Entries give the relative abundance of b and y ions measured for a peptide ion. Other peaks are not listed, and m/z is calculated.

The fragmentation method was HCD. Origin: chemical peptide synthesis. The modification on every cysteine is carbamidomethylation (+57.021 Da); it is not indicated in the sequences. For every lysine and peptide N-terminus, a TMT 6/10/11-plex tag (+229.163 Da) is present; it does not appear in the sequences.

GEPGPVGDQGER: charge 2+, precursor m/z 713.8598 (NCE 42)
175.1190 41 "y1"
287.1917 29 "b1"
304.1616 3 "y2"
361.1830 7 "y3"
416.2343 83 "b2"
429.2092 2 "y8²⁺"
489.2416 100 "y4"
506.2463 1 "y10²⁺"
513.2870 7 "b3"
570.3085 31 "b4"
604.2686 3 "y5"
661.2900 10 "y6"
667.3613 3 "b5"
760.3584 2 "y7"
766.4297 10 "b6"
823.4511 4 "b7"
857.4112 6 "y8"
914.4326 7 "y9"
938.4781 17 "b8"
1011.4854 43 "y10"
1066.5366 2 "b9"
1123.5581 2 "b10"
1140.5280 1 "y11"

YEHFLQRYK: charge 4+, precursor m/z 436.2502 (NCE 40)
330.1712 18 "b3²⁺"
348.2237 2 "y3²⁺"
376.2757 26 "y1"
393.2336 49 "b1"
403.7054 1 "b4²⁺"
407.5749 1 "y7³⁺"
412.2530 10 "y4²⁺"
468.7950 33 "y5²⁺"
522.2761 100 "b2"
524.2767 4 "b6²⁺"
539.3391 24 "y2"
542.3292 32 "y6²⁺"
610.8587 5 "y7²⁺"
659.3350 22 "b3"
675.3800 2 "y8²⁺"

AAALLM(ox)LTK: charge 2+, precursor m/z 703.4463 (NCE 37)
301.2073 51 "b1"
372.2444 56 "b2"
376.2757 54 "y1"
443.2816 100 "b3"
477.3234 45 "y2"
556.3656 97 "b4"
590.4075 36 "y3"
669.4497 73 "b5"
737.4429 10 "y4"
816.4851 10 "b6"
850.5269 7 "y5"
929.5692 3 "b7"
963.6110 4 "y6"
1030.6168 3 "b8"
1034.6481 4 "y7"
1105.6852 4 "y8"

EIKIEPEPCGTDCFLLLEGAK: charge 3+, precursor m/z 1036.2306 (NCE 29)
359.2128 10 "b1"
376.2757 39 "y1"
415.2810 10 "b3²⁺"
447.3128 16 "y2"
471.8231 13 "b4²⁺"
504.3343 92 "y3"
536.3444 63 "b5²⁺"
584.8707 8 "b6²⁺"
633.3769 89 "y4"
640.3677 2 "y9²⁺"
649.3920 65 "b7²⁺"
697.9184 7 "b8²⁺"
746.4610 100 "y5"
777.9337 13 "b9²⁺"
806.4445 10 "b10²⁺"
829.5547 17 "b3"
856.9683 10 "b11²⁺"
859.5450 74 "y6"
905.4575 31 "y14²⁺"
914.4818 42 "b12²⁺"
942.6389 21 "b4"
972.6291 35 "y7"
994.4971 42 "b13²⁺"
1018.5051 10 "y16²⁺"
1068.0312 67 "b14²⁺"
1071.6814 52 "b5"
1119.6975 15 "y8"
1124.5734 81 "b15²⁺"
1181.1154 43 "b16²⁺"
1237.6573 14 "b17²⁺"
1279.7281 22 "y9"
1297.7767 58 "b7"
1302.1787 13 "b18²⁺"
1318.1974 4 "y19²⁺"
1330.6895 3 "b19²⁺"
1366.2080 3 "b20²⁺"
1374.7395 3 "y20²⁺"
1394.7551 9 "y10"
1495.8027 4 "y11"
1552.8242 8 "y12"
1554.8602 5 "b9"
1712.9293 4 "b11"
1809.9077 15 "y14"
1827.9563 3 "b12"

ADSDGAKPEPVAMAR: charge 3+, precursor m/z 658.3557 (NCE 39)
175.1190 55 "y1"
246.1561 8 "y2"
301.2073 18 "b1"
377.1966 6 "y3"
416.2343 50 "b2"
448.2337 10 "y4"
503.2663 6 "b3"
547.3021 3 "y5"
552.3085 99 "b7²⁺"
600.8349 4 "b8²⁺"
614.3577 13 "y9²⁺"
618.2932 76 "b4"
644.3549 68 "y6"
649.8762 4 "y10²⁺"
665.3562 69 "b9²⁺"
675.3147 10 "b5"
678.3870 100 "y11²⁺"
713.8826 11 "b10²⁺"
735.9005 3 "y12²⁺"
746.3518 13 "b6"
763.4167 40 "b11²⁺"
773.3975 6 "y7"
779.4164 23 "y13²⁺"
798.9353 36 "b12²⁺"
836.9299 11 "y14²⁺"
864.4556 8 "b13²⁺"
870.4502 67 "y8"
899.9741 19 "b14²⁺"
1103.6097 3 "b7"
1200.6625 6 "b8"

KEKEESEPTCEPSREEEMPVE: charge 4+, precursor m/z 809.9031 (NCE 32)
148.0604 14 "y1"
247.1288 4 "y2"
344.1816 27 "y3"
475.2221 2 "y4"
516.6343 4 "b7³⁺"
582.6678 2 "b9³⁺"
636.0114 1 "b10³⁺"
666.4105 2 "b5²⁺"
679.0256 5 "b11³⁺"
709.9265 1 "b6²⁺"
774.4478 9 "b7²⁺"
792.4208 1 "b14³⁺"
835.4351 1 "b15³⁺"
873.4980 1 "b9²⁺"
878.4492 4 "b16³⁺"
921.4634 80 "b17³⁺"
965.1436 100 "b18³⁺"
997.4945 5 "b19³⁺"
1018.0347 4 "b11²⁺"
1030.5173 9 "b20³⁺"
1202.5358 3 "y10"
1381.6915 1 "b17²⁺"

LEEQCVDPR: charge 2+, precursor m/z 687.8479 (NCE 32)
175.1190 10 "y1"
272.1717 100 "y2"
343.2543 4 "b1"
472.2969 5 "b2"
601.3395 5 "b3"
729.3980 4 "b4"
774.3563 2 "y6"
889.4287 5 "b5"
903.3989 2 "y7"
988.4971 3 "b6"
1032.4415 3 "y8"
1103.5240 65 "b7"

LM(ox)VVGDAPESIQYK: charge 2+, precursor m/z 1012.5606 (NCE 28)
343.2543 49 "b1"
376.2757 59 "y1"
490.2897 29 "b2"
539.3391 45 "y2"
547.3082 2 "y7²⁺"
582.8267 1 "y8²⁺"
589.3581 37 "b3"
667.3976 42 "y3"
688.4265 51 "b4"
718.3851 2 "y11²⁺"
745.4479 9 "b5"
780.4817 7 "y4"
841.4371 3 "y13²⁺"
860.4749 100 "b6"
867.5137 38 "y5"
931.5120 36 "b7"
996.5563 3 "y6"
1093.6091 45 "y7"
1157.6074 6 "b9"
1164.6462 70 "y8"
1244.6394 3 "b10"
1279.6731 5 "y9"
1336.6946 24 "y10"
1357.7235 5 "b11"
1435.7631 10 "y11"
1485.7821 3 "b12"
1534.8314 2 "y12"
1681.8668 1 "y13"